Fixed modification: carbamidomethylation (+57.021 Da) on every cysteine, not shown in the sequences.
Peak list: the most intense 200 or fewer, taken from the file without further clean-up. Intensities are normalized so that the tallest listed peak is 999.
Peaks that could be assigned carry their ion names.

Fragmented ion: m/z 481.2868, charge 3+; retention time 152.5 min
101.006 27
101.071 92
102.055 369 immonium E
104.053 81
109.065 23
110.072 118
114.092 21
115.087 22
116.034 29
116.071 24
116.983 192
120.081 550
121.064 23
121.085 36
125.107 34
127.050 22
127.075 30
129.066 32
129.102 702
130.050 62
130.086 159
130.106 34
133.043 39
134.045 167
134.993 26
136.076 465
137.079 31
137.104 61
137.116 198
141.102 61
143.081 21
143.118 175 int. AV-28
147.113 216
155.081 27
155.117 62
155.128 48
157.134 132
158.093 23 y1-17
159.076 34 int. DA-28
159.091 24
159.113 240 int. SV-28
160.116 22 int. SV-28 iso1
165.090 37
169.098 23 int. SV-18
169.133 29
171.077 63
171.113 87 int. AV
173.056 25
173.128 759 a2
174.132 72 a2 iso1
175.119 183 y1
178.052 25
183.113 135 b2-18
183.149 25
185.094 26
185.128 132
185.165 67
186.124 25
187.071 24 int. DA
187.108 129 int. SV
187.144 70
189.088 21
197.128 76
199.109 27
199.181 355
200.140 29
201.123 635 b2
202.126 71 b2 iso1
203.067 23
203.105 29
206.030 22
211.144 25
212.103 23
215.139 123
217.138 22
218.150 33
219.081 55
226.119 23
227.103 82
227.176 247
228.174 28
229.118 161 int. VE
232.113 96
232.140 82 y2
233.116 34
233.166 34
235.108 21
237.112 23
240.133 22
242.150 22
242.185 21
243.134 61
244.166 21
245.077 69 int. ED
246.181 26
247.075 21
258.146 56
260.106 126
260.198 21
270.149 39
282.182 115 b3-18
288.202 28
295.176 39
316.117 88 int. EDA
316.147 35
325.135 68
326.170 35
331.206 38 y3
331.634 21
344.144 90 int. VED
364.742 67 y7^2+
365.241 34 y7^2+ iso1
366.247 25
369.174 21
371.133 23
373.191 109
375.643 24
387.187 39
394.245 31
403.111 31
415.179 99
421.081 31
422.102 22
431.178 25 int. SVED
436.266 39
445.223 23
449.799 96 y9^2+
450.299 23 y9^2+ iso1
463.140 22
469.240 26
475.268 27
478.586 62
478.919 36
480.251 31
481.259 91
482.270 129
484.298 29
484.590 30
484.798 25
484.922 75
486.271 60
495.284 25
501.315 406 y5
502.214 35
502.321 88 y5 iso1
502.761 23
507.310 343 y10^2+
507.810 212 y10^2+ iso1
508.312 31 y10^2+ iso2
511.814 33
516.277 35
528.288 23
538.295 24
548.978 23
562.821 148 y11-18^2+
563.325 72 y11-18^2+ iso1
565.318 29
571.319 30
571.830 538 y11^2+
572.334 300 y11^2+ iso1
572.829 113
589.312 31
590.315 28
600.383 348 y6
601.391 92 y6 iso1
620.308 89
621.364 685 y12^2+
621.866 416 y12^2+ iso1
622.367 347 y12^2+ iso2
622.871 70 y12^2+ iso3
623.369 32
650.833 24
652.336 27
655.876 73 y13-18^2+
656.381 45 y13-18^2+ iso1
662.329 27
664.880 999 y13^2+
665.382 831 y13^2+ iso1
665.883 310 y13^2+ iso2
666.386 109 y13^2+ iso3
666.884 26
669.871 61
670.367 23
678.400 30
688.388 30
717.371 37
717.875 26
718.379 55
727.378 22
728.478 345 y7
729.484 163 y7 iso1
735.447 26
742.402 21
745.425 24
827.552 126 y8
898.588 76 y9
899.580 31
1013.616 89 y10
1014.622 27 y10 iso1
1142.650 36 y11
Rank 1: LSVEDAVKVGLVGR - 0.99
Chemical formula: C63H112N18O20; Error: +5.9 ppm; Explained intensity: 56%; Cleavages seen: 12 of 13; Organism: Homo sapiens; Measured neutral mass: 1440.839 Da; Residues whose order the peaks leave open: G10-L11

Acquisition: The origin of the sample is Homo sapiens. Conditions of this sample: material: breast tumour tissue (FFPE) spiked with super-SILAC mix. The protease here was trypsin. The experiment used HCD for fragmentation.